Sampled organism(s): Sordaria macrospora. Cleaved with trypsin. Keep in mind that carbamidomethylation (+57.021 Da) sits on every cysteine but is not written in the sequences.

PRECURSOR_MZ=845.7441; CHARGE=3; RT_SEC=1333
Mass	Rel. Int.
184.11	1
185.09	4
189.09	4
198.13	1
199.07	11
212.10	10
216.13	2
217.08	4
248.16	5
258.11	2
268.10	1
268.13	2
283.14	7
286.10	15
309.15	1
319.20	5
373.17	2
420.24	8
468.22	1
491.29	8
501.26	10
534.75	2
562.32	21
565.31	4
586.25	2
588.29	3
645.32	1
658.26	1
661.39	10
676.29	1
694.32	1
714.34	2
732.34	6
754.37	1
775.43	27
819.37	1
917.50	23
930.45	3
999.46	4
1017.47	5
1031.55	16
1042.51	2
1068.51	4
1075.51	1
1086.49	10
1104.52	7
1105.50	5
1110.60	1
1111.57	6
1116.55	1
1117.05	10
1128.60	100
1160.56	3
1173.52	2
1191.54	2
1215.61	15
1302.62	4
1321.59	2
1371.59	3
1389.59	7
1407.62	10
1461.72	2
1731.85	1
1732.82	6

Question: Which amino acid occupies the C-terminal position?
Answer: It is lysine (K).

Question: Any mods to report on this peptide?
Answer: The answer is no.

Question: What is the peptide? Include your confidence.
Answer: DTSPSTSKPSSGTSSPNAANVAATATK
Certainty: 99%

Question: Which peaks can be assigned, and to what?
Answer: 1128.60 -> y(12) | 775.43 -> y(8) | 917.50 -> y(10) | 562.32 -> y(6) | 1031.55 -> y(11) | 286.10 -> b(3)-H2O | 199.07 -> b(2)-H2O | 1407.62 -> b(15) | 501.26 -> int PSTSK | 661.39 -> y(7) | 212.10 -> int PN | 420.24 -> y(4) | 491.29 -> y(5) | 1389.59 -> b(15)-H2O | 283.14 -> int PNA | 1111.57 -> y(12)-NH3 | 248.16 -> y(2) | 319.20 -> y(3) | 189.09 -> a(2) | 185.09 -> int SP | 217.08 -> b(2) | 216.13 -> int SK | 373.17 -> int TSPS | 1731.85 -> y(19) | 1116.55 -> y(24)^2 | 468.22 -> int PNAAN | 658.26 -> b(7)-H2O | 1110.60 -> y(12)-H2O | 184.11 -> int PN-CO | 676.29 -> b(7)

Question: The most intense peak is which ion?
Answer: The peak at m/z 1128.60 comes from y(12), that is, the last 12 residues (PNAANVAATATK), charge 1+.

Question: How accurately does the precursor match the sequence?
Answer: Against the calculated m/z of 845.7438, the error is +0.3 ppm.